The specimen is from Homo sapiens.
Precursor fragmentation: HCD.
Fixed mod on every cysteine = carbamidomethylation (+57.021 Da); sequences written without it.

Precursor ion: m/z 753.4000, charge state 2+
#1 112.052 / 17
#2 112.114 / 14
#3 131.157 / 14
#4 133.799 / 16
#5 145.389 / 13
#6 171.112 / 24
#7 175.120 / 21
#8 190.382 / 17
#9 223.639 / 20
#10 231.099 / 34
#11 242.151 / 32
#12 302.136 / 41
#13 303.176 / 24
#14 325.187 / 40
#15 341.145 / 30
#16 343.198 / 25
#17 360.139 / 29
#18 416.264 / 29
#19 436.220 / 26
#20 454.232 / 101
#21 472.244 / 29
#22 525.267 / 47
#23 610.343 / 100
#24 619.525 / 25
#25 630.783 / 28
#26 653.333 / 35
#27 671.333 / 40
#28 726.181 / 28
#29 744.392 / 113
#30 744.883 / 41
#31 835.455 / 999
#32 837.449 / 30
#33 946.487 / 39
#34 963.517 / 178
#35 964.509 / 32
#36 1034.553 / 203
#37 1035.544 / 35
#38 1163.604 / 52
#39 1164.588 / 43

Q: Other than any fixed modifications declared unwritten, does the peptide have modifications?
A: None.

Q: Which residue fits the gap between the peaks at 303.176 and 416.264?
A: The gap is 113.088, which matches leucine or isoleucine (L/I), residue mass 113.084.

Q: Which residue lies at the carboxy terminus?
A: Arginine, i.e. R.

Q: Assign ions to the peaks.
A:
b2: 171.11
y1: 175.12
internal-TE: 231.10
b3: 242.15
internal-ATE: 302.14
y2: 303.18
b4-H2O: 325.19
b4: 343.20
y3: 416.26
b5-H2O: 454.23
b5: 472.24
b6-H2O: 525.27
y5: 610.34
b7-H2O: 653.33
b7: 671.33
prec-H2O 2+: 744.39
prec-NH3 2+: 744.88
y7: 835.46
y8-NH3: 946.49
y8: 963.52
y9: 1034.55
y10: 1163.60

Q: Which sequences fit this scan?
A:
- LGATEAQPQGHLQR 99%

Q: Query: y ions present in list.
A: y1, y2, y3, y5, y7, y8, y9 and y10.

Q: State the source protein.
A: Class A basic helix-loop-helix protein 15 (BHLHA15, Q7RTS1), residues 164 to 177.

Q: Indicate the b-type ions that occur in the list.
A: b2, b3, b4, b5 and b7.